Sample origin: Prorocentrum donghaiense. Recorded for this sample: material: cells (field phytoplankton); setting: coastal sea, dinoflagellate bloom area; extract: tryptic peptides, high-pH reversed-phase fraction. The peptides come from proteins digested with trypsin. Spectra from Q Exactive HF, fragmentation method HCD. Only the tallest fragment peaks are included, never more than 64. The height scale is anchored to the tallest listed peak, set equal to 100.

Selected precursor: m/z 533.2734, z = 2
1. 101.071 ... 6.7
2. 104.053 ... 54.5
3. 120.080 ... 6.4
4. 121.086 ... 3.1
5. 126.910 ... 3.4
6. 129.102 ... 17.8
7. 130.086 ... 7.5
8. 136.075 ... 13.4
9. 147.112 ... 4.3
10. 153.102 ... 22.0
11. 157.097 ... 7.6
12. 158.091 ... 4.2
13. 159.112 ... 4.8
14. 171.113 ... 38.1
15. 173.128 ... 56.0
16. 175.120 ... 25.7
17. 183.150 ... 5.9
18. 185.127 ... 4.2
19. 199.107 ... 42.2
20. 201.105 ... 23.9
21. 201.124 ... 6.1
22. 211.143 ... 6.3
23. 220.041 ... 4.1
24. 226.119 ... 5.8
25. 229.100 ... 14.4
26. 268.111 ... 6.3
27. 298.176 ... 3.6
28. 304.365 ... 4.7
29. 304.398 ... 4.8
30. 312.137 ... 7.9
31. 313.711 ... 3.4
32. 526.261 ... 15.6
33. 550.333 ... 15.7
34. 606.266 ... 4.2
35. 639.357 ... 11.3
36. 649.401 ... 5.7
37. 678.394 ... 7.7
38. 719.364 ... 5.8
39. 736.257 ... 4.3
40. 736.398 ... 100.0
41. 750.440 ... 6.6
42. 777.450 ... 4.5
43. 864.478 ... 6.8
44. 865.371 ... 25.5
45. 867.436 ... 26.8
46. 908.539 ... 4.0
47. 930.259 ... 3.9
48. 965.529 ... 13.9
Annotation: 736.398 y6 | 173.128 internal LS-CO | 104.053 imm M | 199.107 b2 | 171.113 a2 | 867.436 y7 | 175.120 y1 | 201.105 internal PM-CO | 526.261 y4 | 229.100 internal PM | 136.075 imm Y | 312.137 b3-H2O | 211.143 internal PL | 201.124 internal LS | 183.150 internal PL-CO | 719.364 y6-NH3 | 158.091 y1-NH3 | 298.176 internal PLS
Leading candidate: TPMPLSYTR
Match confidence: 98%
Modified residues: none; Theoretical neutral mass: 1064.5325 Da; Mass error: -0.2 ppm; Explained intensity: 66%; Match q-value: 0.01; Observed mass: 1064.532 Da; Order not fixed by the main ion series: T1-P2, P4-L5, S6-T8